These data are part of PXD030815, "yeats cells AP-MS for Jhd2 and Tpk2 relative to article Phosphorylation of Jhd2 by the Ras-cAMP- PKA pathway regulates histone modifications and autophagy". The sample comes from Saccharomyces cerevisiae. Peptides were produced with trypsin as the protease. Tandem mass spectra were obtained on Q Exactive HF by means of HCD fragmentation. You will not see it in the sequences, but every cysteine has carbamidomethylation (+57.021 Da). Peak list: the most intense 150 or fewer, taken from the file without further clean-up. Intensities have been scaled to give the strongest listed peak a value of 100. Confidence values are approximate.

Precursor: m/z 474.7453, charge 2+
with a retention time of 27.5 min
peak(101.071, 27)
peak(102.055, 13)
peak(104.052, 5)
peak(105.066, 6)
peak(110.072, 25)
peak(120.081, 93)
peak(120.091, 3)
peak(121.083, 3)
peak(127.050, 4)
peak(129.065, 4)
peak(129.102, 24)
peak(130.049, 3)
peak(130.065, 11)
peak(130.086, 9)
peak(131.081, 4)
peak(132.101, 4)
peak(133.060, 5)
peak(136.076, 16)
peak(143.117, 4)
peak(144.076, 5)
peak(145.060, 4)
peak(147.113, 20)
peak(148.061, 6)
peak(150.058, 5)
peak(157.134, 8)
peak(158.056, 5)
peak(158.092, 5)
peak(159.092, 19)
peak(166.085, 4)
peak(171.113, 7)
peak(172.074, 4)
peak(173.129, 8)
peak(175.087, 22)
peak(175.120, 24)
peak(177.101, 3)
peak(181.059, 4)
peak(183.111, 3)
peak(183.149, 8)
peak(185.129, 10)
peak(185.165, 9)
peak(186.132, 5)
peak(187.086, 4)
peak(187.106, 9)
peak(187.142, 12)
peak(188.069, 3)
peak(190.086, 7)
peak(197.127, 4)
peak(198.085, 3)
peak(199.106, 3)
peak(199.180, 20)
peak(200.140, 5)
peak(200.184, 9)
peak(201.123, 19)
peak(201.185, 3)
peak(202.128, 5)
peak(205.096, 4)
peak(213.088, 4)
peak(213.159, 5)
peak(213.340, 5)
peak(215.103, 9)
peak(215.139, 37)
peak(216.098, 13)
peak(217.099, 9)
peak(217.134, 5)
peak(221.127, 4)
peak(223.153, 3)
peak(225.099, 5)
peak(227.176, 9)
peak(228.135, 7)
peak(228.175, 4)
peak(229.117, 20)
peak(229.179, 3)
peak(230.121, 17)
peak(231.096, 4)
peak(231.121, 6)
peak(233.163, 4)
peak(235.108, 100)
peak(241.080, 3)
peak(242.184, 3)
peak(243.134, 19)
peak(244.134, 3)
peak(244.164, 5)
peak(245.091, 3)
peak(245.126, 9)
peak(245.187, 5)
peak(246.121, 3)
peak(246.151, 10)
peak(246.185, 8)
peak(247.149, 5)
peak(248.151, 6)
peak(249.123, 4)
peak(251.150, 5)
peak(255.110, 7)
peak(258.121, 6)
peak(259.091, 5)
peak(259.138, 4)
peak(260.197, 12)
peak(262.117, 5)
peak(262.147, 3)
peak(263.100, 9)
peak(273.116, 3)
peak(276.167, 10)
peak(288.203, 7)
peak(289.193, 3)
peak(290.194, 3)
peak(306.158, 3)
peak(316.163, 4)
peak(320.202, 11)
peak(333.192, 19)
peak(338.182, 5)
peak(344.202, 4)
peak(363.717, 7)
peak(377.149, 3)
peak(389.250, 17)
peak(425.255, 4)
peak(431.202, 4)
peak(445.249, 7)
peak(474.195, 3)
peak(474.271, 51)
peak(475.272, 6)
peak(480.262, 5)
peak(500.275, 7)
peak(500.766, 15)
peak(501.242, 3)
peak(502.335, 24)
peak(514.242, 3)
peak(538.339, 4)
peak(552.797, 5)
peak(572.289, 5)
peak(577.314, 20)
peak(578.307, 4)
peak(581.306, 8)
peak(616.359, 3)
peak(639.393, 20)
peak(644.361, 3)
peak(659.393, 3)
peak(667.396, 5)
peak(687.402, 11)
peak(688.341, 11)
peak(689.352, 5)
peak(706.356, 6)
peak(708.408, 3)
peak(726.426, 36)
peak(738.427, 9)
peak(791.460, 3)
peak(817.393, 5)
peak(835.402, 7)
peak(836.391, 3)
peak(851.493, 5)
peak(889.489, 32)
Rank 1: LEEPFWK
How sure: high, 99%
PTMs: none
Elemental formula: C47H65N9O12
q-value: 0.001
Taxon: Saccharomyces cerevisiae
Stretches of unproven order: none
Annotation: 147.113 = y1; 333.192 = y2; 480.262 = y3; 577.314 = y4; 706.356 = y5; 835.402 = y6; 243.134 = b2; 129.102 = y1-H2O; 130.086 = y1-NH3; 316.163 = y2-NH3; 688.341 = y5-H2O; 817.393 = y6-H2O; 215.139 = a2; 102.055 = imm(E); 120.081 = imm(F); 159.092 = imm(W); 121.083 = imm(F) 13C